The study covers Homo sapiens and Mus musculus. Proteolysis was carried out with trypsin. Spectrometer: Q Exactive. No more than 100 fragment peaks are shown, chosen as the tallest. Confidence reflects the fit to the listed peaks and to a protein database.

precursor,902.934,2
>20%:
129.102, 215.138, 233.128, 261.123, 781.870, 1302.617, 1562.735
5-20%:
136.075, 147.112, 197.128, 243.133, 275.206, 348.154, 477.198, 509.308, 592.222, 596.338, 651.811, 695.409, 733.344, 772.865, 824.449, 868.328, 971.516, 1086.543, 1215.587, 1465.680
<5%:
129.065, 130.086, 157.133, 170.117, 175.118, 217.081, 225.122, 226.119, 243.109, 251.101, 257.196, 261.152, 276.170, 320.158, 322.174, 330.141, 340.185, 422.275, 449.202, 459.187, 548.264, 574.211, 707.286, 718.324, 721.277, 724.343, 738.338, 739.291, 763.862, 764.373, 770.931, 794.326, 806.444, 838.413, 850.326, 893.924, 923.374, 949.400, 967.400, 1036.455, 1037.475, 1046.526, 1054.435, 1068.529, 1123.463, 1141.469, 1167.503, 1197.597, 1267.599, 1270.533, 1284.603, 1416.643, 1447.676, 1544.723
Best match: EIPYSEDFEVSSFKK (very strong)
PTMs: none
Chemical formula: C83H121N17O28
Theoretical neutral mass: 1803.8567 Da
Cleavages seen: 14 of 14
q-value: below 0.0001
Protein match: Centrosome-associated protein 350 (CEP350, Q5VT06)
Protein positions: 2372-2386
Taxon: Homo sapiens
Matched peaks: y13^2 at 781.870; internal-PY-CO at 233.128; y11 at 1302.617; a2 at 215.138; y13 at 1562.735; internal-PY at 261.123; y1-H2O at 129.102; y12 at 1465.680; y13-H2O^2 at 772.865; y5 at 596.338; y8 at 971.516; y10 at 1215.587; y9 at 1086.543; internal-PYSED at 592.222; b2 at 243.133; internal-PYS at 348.154; y12^2 at 733.344; y6 at 695.409; y7 at 824.449; y11^2 at 651.811; y1 at 147.112; internal-PYSE at 477.198; y2 at 275.206; y4 at 509.308; Imm-Y at 136.075; internal-PYS-H2O at 330.141; internal-FK at 276.170; y3 at 422.275; y11-H2O at 1284.603; y14^2 at 838.413; precursor-H2O^2 at 893.924; b3-H2O at 322.174; internal-PYSEDF at 739.291; y1-NH3 at 130.086; b2-H2O at 225.122; b3 at 340.185; internal-YS at 251.101; y12-H2O at 1447.676; y13-H2O at 1544.723; y2-H2O at 257.196; internal-SE at 217.081; y7-H2O at 806.444; y9-H2O at 1068.529; y12-H2O^2 at 724.343